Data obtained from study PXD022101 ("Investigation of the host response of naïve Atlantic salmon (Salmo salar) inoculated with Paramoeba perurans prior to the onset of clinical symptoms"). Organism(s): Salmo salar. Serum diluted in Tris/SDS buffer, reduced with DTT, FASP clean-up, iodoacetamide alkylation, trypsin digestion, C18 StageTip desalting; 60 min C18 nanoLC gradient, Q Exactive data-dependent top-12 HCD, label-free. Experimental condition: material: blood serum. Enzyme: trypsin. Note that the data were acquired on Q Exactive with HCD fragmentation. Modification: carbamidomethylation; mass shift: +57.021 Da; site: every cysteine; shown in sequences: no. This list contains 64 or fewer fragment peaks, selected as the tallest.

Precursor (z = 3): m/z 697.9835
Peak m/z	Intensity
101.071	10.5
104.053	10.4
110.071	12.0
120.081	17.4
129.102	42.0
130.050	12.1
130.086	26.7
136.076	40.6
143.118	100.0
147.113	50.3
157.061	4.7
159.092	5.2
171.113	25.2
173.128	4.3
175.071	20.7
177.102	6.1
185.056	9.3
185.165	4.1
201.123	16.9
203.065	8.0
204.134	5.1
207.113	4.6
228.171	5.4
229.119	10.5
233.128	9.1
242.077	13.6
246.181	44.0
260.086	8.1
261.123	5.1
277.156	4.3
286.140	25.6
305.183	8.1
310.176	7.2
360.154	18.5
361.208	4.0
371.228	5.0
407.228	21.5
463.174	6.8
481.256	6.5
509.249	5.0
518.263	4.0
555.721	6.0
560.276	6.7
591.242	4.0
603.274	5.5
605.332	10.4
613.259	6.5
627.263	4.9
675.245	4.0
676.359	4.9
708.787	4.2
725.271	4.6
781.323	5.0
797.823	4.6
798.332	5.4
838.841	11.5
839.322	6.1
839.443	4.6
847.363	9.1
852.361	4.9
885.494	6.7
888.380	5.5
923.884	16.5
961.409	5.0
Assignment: GIDIVCNDGATVYAPFDVK with a calcium ion in place of two protons (+37.947 Da) (unlocalised) (0.45); GLDIVCNDGATVYAPFDVK and a calcium ion in place of two protons (+37.947 Da), position not fixed by the fragments (0.45)
These differ only by I and L, which have the same mass.
Peak assignments under the best match: 143.118: a2, 147.113: y1, 246.181: y2, 129.102: y1-H2O, 136.076: imm(Y), 130.086: y1-NH3, 286.140: b3, 171.113: b2, 360.154: int(PFD), 120.081: imm(F), 201.123: int(TV), 838.841: y15-NH3^2, 229.119: int(ID), 605.332: y5, 847.363: y15^2, 228.171: y2-H2O, 961.409: y17^2, 676.359: y6, 797.823: y14^2, 173.128: int(TV-CO), 361.208: y3